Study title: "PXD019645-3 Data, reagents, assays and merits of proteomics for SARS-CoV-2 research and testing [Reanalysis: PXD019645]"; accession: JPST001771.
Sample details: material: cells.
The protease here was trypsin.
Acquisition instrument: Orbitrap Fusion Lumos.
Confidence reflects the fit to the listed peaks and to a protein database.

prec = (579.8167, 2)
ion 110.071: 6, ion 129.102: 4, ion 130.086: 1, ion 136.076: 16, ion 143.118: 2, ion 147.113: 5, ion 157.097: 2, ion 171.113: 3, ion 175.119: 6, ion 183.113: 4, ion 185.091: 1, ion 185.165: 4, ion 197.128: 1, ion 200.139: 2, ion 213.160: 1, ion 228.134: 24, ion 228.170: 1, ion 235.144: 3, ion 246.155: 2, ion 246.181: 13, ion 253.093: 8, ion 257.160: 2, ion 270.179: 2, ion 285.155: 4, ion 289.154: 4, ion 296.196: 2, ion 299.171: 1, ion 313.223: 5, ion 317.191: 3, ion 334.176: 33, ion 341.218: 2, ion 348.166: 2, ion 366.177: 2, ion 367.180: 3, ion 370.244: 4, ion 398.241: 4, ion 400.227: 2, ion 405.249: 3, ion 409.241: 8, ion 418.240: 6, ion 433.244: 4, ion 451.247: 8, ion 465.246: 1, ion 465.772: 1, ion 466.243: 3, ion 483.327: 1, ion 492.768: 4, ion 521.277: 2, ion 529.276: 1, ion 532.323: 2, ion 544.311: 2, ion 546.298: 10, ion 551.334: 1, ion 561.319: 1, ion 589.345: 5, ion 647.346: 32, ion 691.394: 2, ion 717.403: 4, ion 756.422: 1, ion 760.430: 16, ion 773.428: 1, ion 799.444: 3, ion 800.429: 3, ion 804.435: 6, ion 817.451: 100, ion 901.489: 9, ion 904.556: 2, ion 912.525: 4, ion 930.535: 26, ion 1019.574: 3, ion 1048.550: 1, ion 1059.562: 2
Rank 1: VGTPSQGPFLR (90%)
Modifications: none
Mass error: -0.4 ppm
Share of listed intensity explained: 13%
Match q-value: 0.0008
Measured neutral mass: 1157.619 Da
Stretches of unproven order: P8-L10
Explained peaks: 901.489: y8, 451.247: y8 2+, 804.435: y7, 418.240: y3-NH3, 175.119: y1, 589.345: y5, 717.403: y6, 492.768: y9-H2O 2+, 129.102: a2, 157.097: b2, 521.277: y10-H2O 2+, 532.323: y4, 1059.562: y10